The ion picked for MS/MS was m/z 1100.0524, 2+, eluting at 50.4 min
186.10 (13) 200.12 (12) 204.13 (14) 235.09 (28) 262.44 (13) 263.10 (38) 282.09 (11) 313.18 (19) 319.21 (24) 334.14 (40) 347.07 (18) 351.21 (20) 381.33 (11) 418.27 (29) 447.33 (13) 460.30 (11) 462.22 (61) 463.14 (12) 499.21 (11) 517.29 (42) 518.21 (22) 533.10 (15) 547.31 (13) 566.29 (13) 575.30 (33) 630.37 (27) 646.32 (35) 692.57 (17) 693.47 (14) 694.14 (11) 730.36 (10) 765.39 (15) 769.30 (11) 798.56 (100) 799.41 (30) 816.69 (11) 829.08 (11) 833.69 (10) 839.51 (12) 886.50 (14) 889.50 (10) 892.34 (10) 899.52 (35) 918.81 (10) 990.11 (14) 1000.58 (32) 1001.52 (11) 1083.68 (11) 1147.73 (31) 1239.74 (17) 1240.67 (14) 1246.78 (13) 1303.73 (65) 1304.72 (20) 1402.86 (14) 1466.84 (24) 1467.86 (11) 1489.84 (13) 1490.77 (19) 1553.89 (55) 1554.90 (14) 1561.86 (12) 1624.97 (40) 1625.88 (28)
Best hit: DFAQIASYGVM(+15.99)TTPALVVDGK [secure, 99%]
Error: -1.2 ppm
Matched intensity: 67%
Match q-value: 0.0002
Organism: Ruminiclostridium cellulolyticum
Observed mass: 2198.090 Da
Residues whose order the peaks leave open: D1-F2, P14-A15, G20-K21
Marked peaks: 798.56 y8, 1303.73 y13, 462.22 b4, 1553.89 y15, 517.29 y5, 334.14 b3, 1624.97 y16, 263.10 b2, 899.52 y9, 646.32 b6, 575.30 b5, 1000.58 y10, 1147.73 y11, 799.41 y8 isotope, 418.27 y4, 235.09 a2, 1625.88 y16 isotope, 630.37 y6, 1466.84 y14, 319.21 y3, 1304.72 y13 isotope, 204.13 y2, 1554.90 y15 isotope, 186.10 y2-H2O, 1246.78 y12, 547.31 a5, 463.14 b4 isotope, 499.21 y5-H2O, 1001.52 y10 isotope, 1467.86 y14 isotope

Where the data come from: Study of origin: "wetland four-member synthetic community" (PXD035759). Sample details: organism: Ruminiclostridium cellulolyticum + Desulfovibrio vulgaris + Methanospirillum hungatei + Methanosaeta concilii; strain: H10 + Hildenborough + JF-1 + GP6; material: cells (quad-culture cell pellet); medium: modified VM medium with 10 g/L cellulose. Digestion: trypsin. Mass spectrometer: LTQ Orbitrap Elite. Fragmentation method: HCD. Expect fragment mass errors of up to 0.5 m/z.